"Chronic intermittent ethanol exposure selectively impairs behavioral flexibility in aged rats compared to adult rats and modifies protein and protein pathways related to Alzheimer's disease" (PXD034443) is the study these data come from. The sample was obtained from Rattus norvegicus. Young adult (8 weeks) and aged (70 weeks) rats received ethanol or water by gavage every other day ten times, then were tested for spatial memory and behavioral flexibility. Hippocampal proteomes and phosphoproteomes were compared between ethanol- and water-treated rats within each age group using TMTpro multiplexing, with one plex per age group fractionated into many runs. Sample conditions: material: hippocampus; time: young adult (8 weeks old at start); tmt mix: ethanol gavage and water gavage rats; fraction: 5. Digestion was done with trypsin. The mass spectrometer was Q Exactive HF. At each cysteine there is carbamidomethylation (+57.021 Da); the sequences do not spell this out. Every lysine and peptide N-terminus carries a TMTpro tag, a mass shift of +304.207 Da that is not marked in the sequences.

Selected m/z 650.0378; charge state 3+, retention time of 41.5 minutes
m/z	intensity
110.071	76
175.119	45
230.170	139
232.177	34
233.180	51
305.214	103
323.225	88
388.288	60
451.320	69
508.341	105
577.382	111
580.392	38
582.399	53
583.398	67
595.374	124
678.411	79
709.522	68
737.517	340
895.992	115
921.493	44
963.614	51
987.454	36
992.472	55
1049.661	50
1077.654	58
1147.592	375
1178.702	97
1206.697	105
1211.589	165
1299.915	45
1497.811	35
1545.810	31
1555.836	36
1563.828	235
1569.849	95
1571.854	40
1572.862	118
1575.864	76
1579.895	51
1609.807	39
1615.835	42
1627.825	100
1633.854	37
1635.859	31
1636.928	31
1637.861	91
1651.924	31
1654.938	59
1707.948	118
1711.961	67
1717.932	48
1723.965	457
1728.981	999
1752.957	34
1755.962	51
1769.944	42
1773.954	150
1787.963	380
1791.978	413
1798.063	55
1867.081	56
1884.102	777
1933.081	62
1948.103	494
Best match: KPENEM[Oxidation]SGK
Confidence: probable
Modifications: oxidation on M6 | Formula: C65[13C]21H145N15[15N]6O26S | Precursor error: -0.1 ppm | Intensity explained: 28% | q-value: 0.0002 | Source protein: LIM and calponin homology domains 1 (Limch1, A0A8I5XVC5) | Position in protein: 1148-1156
Identified fragments:
110.071	76	none
175.119	45	none
230.170	139	none
232.177	34	none
233.180	51	none
305.214	103	intact tag
323.225	88	none
388.288	60	none
451.320	69	y1+
508.341	105	y2+
577.382	111	none
580.392	38	none
582.399	53	none
583.398	67	none
595.374	124	y3+
678.411	79	y4-CH4SO+
709.522	68	a1+
737.517	340	b1+
895.992	115	none
921.493	44	y6-CH4SO+
963.614	51	b3+
987.454	36	none
992.472	55	none
1049.661	50	a4+
1077.654	58	b4+
1147.592	375	y8-CH4SO+
1178.702	97	a5+
1206.697	105	b5+
1211.589	165	y8+
1299.915	45	none
1497.811	35	none
1545.810	31	none
1555.836	36	none
1563.828	235	none
1569.849	95	none
1571.854	40	none
1572.862	118	none
1575.864	76	none
1579.895	51	none
1609.807	39	none
1615.835	42	none
1627.825	100	none
1633.854	37	none
1635.859	31	none
1636.928	31	none
1637.861	91	none
1651.924	31	none
1654.938	59	none
1707.948	118	none
1711.961	67	none
1717.932	48	none
1723.965	457	none
1728.981	999	none
1752.957	34	none
1755.962	51	none
1769.944	42	none
1773.954	150	none
1787.963	380	none
1791.978	413	none
1798.063	55	none
1867.081	56	none
1884.102	777	none
1933.081	62	none
1948.103	494	precursor+